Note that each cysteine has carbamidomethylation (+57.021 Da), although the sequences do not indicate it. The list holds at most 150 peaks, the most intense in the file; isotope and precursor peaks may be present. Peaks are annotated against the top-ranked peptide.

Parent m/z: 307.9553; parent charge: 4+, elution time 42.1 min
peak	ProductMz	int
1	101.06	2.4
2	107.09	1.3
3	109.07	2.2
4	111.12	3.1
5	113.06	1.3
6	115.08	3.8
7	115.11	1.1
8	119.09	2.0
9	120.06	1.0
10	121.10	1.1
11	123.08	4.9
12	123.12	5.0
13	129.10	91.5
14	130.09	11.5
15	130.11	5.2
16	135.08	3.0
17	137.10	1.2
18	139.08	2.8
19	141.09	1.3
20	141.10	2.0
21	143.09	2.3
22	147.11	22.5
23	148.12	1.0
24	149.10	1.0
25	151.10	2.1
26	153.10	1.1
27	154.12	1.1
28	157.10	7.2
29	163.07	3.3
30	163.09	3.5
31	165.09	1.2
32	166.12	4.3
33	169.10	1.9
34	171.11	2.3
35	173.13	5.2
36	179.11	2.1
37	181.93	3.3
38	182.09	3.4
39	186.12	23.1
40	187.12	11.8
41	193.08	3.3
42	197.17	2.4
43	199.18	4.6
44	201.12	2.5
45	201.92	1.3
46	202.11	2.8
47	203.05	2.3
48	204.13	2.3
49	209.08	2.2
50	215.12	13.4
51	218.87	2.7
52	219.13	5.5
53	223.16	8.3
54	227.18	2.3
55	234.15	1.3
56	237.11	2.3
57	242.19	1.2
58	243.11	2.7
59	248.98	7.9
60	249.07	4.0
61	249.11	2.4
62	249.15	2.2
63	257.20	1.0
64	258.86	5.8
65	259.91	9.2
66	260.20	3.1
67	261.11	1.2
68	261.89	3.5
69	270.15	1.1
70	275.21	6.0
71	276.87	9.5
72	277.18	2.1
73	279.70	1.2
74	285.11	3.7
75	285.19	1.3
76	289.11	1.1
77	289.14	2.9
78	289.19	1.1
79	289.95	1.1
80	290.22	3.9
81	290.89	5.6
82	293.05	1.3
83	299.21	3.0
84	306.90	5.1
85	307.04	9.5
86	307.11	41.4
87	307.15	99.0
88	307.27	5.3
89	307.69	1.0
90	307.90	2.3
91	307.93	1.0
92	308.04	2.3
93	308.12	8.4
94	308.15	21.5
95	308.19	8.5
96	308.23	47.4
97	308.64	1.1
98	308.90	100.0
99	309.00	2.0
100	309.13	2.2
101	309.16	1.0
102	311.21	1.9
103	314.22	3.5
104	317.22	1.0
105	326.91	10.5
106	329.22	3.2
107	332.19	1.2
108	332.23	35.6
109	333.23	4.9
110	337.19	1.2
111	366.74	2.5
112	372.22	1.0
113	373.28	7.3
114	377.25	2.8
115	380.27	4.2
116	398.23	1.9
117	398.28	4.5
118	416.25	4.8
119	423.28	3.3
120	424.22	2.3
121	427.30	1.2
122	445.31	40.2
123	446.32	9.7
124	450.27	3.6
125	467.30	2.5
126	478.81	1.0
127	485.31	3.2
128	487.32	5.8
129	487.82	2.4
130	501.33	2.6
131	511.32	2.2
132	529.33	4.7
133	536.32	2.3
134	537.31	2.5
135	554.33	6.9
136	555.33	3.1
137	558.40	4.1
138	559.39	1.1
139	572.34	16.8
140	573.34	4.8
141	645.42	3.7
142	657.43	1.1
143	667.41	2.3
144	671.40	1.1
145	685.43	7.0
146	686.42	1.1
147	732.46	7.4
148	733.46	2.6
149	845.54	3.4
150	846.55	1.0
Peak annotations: a2+ (129.10), y4+ (445.31), y3+ (332.23), int. GK (186.12), y1+ (147.11), y1-NH3+ (130.09), y4+ iso1 (446.32), y4++ (223.16), y7+ (732.46), b2+ (157.10), y2+ (275.21), y9++ (487.32), int. LS-CO (173.13), a2+ iso1 (130.11), y3+ iso1 (333.23), int. KLSS (416.25), int. LL-CO (199.18), y5+ (558.40), y6+ (645.42), y3-H2O+ (314.22), y8+ (845.54), y8++ (423.28), int. KLS (329.22), int. LGK (299.21), y11+++ (377.25), y7+ iso1 (733.46), int. LS (201.12), y7++ (366.74), y9++ iso1 (487.82), int. LL (227.18), int. LG (171.11), int. KLS-H2O (311.21), int. GVK (285.19), int. KL (242.19), y5++ (279.70), y4-H2O+ (427.30), b7+ (671.40), y9-NH3++ (478.81), y2-H2O+ (257.20), y8+ iso1 (846.55), y1+ iso1 (148.12)
Sequences that fit:
  VGVKLSSLLGKK (confidence 99%)
Explained intensity: 34%; Bond coverage: 11 of 11; Organism: Homo sapiens; Observed mass: 1227.792 Da; Residues the ladder does not order: none

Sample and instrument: Material from Homo sapiens was analysed. The study examines how the apoptosis signal-regulating kinase (ASK1, ASK2, ASK3) signalosome assembles and what its stoichiometry is in human cells under stress from the lipid electrophile 4-hydroxynonenal (HNE). Tagged and endogenous ASK proteins were immunoprecipitated from cells treated with HNE or ethanol vehicle, with control pull-downs and ASK1 siRNA knockdown, then analysed by targeted mass spectrometry with calibration curves. Complexes were also separated by size exclusion chromatography. Sample conditions: tag: TAP. The enzyme used for digestion was trypsin. Fragmentation type: HCD.